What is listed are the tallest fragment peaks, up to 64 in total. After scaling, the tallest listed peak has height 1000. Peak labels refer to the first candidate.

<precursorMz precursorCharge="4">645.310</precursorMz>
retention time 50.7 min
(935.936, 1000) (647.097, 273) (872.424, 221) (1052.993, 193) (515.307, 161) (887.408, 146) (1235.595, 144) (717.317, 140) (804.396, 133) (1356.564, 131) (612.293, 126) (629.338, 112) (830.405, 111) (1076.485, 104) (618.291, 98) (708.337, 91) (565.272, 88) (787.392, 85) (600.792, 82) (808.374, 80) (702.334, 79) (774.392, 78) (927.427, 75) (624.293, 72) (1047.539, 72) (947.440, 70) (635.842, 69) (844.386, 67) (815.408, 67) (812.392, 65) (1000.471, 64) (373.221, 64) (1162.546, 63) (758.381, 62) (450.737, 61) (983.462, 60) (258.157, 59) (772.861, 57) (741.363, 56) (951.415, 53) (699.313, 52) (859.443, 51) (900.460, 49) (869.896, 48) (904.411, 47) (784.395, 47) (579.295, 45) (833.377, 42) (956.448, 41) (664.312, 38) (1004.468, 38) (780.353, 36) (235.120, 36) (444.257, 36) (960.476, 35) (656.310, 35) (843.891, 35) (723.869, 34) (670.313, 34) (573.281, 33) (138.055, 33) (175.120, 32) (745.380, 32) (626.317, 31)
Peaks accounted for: 175.120 = y1 +R | 515.307 = y4 +PSR | 258.157 = y4²⁺ | 758.381 = y7 +GAD | 900.460 = y9 +AA | 450.737 = y9²⁺ | 565.272 = y12²⁺ +GGD | 600.792 = y13²⁺ +A | 772.861 = y16²⁺ +ESQ | 808.374 = y17²⁺ +A | 843.891 = y18²⁺ +A | 887.408 = y19²⁺ +S | 935.936 = y20²⁺ +P | 624.293 = y20³⁺ | 1004.468 = y21²⁺ +H | 1052.993 = y22²⁺ +P | 702.334 = y22³⁺ | 787.392 = y25³⁺ +AAL | 741.363 = y7-NH3 | 812.392 = y8-NH3 | 656.310 = y14-NH3²⁺ | 927.427 = y20-NH3²⁺ | 573.281 = b12-H2O²⁺ | 235.120 = int PH | 844.386 = y18²⁺ M+1
ID: AM(+15.99)AALPHPSAAESQAGGDAAGADPSRR
Match confidence: 0.99
Close rivals: none
Modified residues: oxidation on M2; Formula: C104H168N36O39S; Calculated monoisotopic mass: 2577.1990 Da; Intensity explained: 48%; Bond coverage: 14 of 26; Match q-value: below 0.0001; Protein: Putative splicing factor 3b, subunit 3 (BN1205_024620, B9PGZ9); Organism: Toxoplasma gondii

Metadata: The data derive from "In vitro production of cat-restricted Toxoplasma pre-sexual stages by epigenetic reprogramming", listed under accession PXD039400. Species in the dataset: Homo sapiens and Toxoplasma gondii RH. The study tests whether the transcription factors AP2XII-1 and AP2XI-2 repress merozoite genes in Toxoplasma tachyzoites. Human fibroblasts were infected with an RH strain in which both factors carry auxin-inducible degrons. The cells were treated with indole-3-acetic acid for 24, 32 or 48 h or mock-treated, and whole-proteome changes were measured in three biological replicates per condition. Recorded for this sample: strain: RH AP2XII-1 mAID / AP2XI-2 mAID; material: infected human foreskin fibroblast cells; genotype: AP2XII-1 and AP2XI-2 conditional double knockdown (auxin-inducible degron); treatment: indole-3-acetic acid (AP2 depletion); time: 48 h; medium: DMEM with 10% fetal bovine serum. The protein sample was treated with trypsin for digestion. Source instrument: Q Exactive HF.